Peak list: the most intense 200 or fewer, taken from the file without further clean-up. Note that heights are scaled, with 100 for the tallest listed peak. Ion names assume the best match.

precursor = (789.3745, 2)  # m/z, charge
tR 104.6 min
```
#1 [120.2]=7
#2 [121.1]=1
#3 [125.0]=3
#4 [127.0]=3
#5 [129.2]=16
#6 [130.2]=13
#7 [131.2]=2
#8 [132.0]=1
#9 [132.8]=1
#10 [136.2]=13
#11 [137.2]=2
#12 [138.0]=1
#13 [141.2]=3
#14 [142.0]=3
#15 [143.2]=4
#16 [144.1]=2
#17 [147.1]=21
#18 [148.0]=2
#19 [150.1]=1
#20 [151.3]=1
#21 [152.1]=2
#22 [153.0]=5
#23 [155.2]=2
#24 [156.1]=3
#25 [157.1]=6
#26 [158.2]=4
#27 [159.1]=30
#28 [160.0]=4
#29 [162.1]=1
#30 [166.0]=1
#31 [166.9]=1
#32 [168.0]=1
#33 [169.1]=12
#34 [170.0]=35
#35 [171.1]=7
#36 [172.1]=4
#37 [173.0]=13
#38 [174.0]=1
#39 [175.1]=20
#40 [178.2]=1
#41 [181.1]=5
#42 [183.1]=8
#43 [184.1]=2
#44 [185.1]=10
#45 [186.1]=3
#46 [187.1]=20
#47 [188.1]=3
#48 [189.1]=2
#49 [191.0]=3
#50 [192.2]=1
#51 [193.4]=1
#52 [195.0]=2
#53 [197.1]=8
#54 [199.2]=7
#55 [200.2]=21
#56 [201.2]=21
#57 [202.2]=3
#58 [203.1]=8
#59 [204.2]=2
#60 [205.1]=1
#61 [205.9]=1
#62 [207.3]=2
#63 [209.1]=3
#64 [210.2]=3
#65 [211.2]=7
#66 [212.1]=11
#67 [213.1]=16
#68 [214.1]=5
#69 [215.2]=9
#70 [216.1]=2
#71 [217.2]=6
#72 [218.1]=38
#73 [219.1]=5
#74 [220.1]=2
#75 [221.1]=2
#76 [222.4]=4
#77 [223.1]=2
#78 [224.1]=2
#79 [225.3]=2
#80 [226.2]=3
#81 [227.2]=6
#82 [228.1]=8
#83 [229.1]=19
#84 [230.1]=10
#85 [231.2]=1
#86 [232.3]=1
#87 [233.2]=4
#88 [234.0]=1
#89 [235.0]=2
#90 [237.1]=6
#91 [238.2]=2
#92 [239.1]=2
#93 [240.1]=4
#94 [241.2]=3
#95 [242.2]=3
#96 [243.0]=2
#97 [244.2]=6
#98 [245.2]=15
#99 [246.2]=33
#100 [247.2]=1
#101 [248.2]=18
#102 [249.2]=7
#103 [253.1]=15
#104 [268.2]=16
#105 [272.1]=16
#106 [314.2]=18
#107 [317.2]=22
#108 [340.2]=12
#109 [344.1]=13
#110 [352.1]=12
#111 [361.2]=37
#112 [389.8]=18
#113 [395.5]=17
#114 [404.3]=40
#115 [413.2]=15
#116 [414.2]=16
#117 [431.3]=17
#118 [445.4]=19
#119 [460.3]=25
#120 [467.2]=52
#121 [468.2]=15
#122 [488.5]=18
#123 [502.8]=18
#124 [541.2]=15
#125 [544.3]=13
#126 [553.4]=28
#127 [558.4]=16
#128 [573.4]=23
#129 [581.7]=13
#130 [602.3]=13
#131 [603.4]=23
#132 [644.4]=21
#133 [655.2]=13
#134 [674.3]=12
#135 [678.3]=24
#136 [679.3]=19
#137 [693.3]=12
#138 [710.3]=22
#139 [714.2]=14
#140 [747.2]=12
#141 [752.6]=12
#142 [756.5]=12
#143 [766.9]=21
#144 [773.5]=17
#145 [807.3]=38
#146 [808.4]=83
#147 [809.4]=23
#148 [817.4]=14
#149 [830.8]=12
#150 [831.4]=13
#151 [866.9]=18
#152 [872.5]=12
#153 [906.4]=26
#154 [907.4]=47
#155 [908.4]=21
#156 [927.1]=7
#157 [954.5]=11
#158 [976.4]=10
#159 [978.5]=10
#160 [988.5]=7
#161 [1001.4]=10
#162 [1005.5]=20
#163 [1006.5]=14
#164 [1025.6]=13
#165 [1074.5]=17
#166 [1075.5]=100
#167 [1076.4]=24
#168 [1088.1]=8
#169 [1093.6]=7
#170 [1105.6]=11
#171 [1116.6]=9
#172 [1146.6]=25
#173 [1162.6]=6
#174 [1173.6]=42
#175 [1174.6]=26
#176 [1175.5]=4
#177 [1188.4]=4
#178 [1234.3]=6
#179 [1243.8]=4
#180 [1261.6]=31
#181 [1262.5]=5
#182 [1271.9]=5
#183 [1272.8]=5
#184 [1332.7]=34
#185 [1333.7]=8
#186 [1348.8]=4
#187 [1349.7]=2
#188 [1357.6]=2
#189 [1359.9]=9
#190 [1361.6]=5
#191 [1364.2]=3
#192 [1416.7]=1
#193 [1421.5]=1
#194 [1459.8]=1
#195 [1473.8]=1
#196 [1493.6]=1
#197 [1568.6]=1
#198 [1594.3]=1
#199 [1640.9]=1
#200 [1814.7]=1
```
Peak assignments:
m/z 120.2: imm F
m/z 157.1: y1-H2O
m/z 159.1: imm W
m/z 175.1: y1
m/z 218.1: a2
m/z 228.1: b2-H2O
m/z 229.1: b2-NH3
m/z 246.2: b2
m/z 317.2: b3
m/z 361.2: y2
m/z 414.2: b4-H2O
m/z 603.4: y4
m/z 978.5: y7
m/z 1075.5: y8
m/z 1076.4: y8 isotope
m/z 1146.6: y9
m/z 1243.8: y10-H2O
m/z 1261.6: y10
m/z 1262.5: y10 isotope
m/z 1332.7: y11
m/z 1333.7: y11 isotope
Proposed peptide: NMADAPLFDELWR (99%)
Calculated mass: 1576.7344 Da
Explained intensity: 22%
Cleavages seen: 8 of 12
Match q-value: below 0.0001
Protein's organism: Mycolicibacterium smegmatis
Observed mass: 1576.734 Da
Residues the ladder does not order: N1-M2, L7-D9, E10-L11

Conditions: The sample originates from Mycolicibacterium smegmatis. Whole-cell proteomics of Mycobacterium smegmatis wild type and a nagA deletion mutant grown in 7H9 medium to mid-exponential phase. The study asks how loss of the GlcNAc-6-P deacetylase NagA changes cell wall related protein abundance. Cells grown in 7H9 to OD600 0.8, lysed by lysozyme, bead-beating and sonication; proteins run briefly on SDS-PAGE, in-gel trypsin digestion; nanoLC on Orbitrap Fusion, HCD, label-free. Sample conditions: material: whole cells; medium: Middlebrook 7H9; time: mid-exponential phase (OD600 0.8); genotype: nagA deletion mutant. Proteins were proteolysed with trypsin. Acquisition was done on Orbitrap Fusion. Expect fragment mass errors of up to 0.5 m/z.